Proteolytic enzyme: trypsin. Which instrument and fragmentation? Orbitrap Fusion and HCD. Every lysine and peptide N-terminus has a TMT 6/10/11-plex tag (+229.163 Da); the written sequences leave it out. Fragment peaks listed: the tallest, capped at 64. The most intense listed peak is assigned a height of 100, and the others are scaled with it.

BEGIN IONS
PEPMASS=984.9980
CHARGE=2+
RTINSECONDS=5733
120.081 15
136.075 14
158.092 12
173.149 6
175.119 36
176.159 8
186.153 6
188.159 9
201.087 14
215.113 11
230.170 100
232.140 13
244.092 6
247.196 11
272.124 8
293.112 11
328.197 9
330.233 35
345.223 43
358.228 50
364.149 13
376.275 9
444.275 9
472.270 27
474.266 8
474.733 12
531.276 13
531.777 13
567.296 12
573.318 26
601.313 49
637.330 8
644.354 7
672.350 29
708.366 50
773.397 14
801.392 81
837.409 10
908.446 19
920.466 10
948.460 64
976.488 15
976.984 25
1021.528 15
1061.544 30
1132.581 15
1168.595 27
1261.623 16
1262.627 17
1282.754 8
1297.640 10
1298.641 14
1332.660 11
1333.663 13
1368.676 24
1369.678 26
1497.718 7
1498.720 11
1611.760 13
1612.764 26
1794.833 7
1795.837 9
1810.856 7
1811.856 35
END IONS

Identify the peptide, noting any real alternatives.
QNEAEFLAEAYEIGR (prob. 0.99)

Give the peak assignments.
175.119 -> y1; 232.140 -> y2; 345.223 -> y3; 474.266 -> y4; 637.330 -> y5; 708.366 -> y6; 837.409 -> y7; 908.446 -> y8; 1021.528 -> y9; 1168.595 -> y10; 1297.640 -> y11; 1368.676 -> y12; 1497.718 -> y13; 1611.760 -> y14; 358.228 -> b1; 472.270 -> b2; 601.313 -> b3; 672.350 -> b4; 801.392 -> b5; 948.460 -> b6; 1061.544 -> b7; 1132.581 -> b8; 1261.623 -> b9; 1332.660 -> b10; 158.092 -> y1-17; 215.113 -> y2-17; 328.197 -> y3-17; 330.233 -> a1; 444.275 -> a2; 573.318 -> a3; 644.354 -> a4; 773.397 -> a5; 920.466 -> a6; 976.488 -> p-17^2; 201.087 -> int EA; 244.092 -> int NE; 272.124 -> int AEA; 293.112 -> int YE; 364.149 -> int EAY; 120.081 -> immonium F; 136.075 -> immonium Y; 230.170 -> intact tag; 976.984 -> p-17^2 iso1; 1262.627 -> b9 iso1; 1298.641 -> y11 iso1; 1333.663 -> b10 iso1; 1369.678 -> y12 iso1; 1498.720 -> y13 iso1

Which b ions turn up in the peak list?
b1, b2, b3, b4, b5, b6, b7, b8, b9 and b10.